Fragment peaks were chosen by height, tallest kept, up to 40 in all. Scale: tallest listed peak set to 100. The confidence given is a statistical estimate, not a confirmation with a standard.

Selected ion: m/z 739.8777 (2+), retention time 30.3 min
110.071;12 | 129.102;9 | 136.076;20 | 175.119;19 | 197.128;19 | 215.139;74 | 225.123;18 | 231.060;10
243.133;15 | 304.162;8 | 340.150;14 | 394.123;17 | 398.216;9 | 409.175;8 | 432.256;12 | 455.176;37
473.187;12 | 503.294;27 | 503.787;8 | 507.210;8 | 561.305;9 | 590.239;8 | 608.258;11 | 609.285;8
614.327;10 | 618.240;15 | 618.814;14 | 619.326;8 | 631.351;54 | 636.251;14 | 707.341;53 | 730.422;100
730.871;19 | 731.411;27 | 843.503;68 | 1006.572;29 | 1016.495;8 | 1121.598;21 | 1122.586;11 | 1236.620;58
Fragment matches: y1 at 175.119, y2 at 304.162, y3 at 432.256, y4 at 503.294, y5 at 631.351, y6 at 730.422, y7 at 843.503, y8 at 1006.572, y8++ at 503.787, y9 at 1121.598, y9++ at 561.305, y10 at 1236.620, y10++ at 618.814, b2 at 243.133, b4 at 473.187, b5 at 636.251, y5-NH3 at 614.327, b2-H2O at 225.123, b3-H2O at 340.150, b4-H2O at 455.176, b5-H2O at 618.240, a2 at 215.139, a5 at 608.258, precursor-H2O++ at 730.871, internal DD at 231.060, internal DDY at 394.123, internal IDDY at 507.210, Imm-Y at 136.076
Candidate sequences:
- EIDDYIVQAKER, probability 0.99
Calculated mass: 1477.7413 Da
Error: -0.3 ppm
Share of listed intensity explained: 80%
Bonds covered: 10 of 11
Residues whose order the peaks leave open: E1-I2

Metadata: Conditions of this sample: run type: standard. Fragmentation = HCD. These are synthetic peptides, not a digest.